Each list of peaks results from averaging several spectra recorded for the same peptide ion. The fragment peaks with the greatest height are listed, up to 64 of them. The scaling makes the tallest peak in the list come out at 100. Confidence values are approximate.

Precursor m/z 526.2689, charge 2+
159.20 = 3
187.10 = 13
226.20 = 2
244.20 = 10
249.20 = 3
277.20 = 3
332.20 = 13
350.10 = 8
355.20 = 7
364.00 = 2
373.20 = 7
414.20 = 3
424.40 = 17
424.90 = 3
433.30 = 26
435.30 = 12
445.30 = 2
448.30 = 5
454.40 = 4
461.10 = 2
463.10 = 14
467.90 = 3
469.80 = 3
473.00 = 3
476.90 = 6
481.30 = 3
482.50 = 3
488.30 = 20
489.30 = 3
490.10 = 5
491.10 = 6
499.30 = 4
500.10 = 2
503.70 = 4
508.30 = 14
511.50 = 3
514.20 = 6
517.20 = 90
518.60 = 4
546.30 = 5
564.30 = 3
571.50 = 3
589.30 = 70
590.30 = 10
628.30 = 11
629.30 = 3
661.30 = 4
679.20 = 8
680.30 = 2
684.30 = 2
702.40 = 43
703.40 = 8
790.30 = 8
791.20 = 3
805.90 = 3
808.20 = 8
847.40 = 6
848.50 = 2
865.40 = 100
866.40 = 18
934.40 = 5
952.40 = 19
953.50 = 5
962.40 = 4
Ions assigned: 244.20 (y_2), 373.20 (y_3), 488.30 (y_4), 589.30 (y_5), 702.40 (y_6), 865.40 (y_7), 433.30 (y_7^2), 952.40 (y_8), 187.10 (b_2), 350.10 (b_3), 463.10 (b_4), 564.30 (b_5), 679.20 (b_6), 808.20 (b_7), 226.20 (y_2-18), 355.20 (y_3-18), 684.30 (y_6-18), 847.40 (y_7-18), 424.40 (y_7-18^2), 934.40 (y_8-18), 332.20 (b_3-18), 445.30 (b_4-18), 546.30 (b_5-18), 661.30 (b_6-18), 790.30 (b_7-18), 159.20 (a_2), 435.30 (a_4), 517.20 (precursor-18^2), 489.30 (y_4+i), 590.30 (y_5+i), 680.30 (b_6+i), 703.40 (y_6+i), 791.20 (b_7-18+i), 866.40 (y_7+i), 953.50 (y_8+i)
Candidate sequences:
* VSYLTDEPK, 0.99
Chemical formula: C47H74N10O17; Theoretical neutral mass: 1050.5233 Da; Share of listed intensity explained: 83%; Bonds covered: 7 of 8; Protein's organism: Schizosaccharomyces pombe; Order taken from the database: P8-K9

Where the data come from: This one is from Schizosaccharomyces pombe. These are CID spectra. Low-resolution MS/MS; allow 0.5 m/z on fragment masses.